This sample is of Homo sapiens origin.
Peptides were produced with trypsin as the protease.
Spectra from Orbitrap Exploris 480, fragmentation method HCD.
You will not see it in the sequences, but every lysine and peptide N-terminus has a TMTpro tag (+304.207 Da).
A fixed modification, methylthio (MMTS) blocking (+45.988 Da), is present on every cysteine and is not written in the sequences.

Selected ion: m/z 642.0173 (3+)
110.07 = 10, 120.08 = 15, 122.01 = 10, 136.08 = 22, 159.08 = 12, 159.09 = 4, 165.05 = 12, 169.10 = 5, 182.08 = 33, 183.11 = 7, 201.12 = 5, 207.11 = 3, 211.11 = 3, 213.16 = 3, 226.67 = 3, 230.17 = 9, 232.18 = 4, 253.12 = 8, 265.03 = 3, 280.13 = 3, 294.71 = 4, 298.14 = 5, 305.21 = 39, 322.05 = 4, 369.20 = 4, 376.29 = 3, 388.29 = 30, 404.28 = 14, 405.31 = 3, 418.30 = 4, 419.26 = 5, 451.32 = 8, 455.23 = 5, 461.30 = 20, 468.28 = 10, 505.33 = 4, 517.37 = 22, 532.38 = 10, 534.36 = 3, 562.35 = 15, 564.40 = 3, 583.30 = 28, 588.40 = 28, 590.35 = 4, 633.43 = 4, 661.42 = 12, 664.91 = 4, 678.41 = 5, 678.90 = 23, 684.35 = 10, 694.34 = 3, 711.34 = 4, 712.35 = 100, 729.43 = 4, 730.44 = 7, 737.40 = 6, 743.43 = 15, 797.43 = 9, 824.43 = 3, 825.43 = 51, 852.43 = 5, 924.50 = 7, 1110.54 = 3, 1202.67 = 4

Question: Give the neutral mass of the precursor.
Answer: The calculation (m/z − 1.00728) × 3 returns 1923.030 Da.

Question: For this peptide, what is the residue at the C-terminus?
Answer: It is tyrosine (Y).

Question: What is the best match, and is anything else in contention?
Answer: YDEIVKEVSAY (confidence 99%)

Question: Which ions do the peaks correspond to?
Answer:
- 136.08: immonium Y
- 159.08: internal SA
- 182.08: y1
- 213.16: internal IV
- 253.12: y2
- 305.21: cleaved tag
- 468.28: b1
- 532.38: internal VK
- 534.36: internal KE-CO
- 562.35: internal KE
- 583.30: b2
- 661.42: internal VKE
- 678.90: b6(2+)
- 684.35: a3
- 694.34: b3-H2O
- 712.35: b3
- 743.43: b7(2+)
- 797.43: a4
- 825.43: b4
- 924.50: b5

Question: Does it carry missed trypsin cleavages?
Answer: It contains 1, located after K6.

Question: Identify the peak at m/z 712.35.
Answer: It is b3 at m/z 712.35: the first 3 residues (YDE), charge 1+.

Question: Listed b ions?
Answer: b1, b2, b3, b4, b5, b6 and b7.

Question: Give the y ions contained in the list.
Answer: y1 and y2.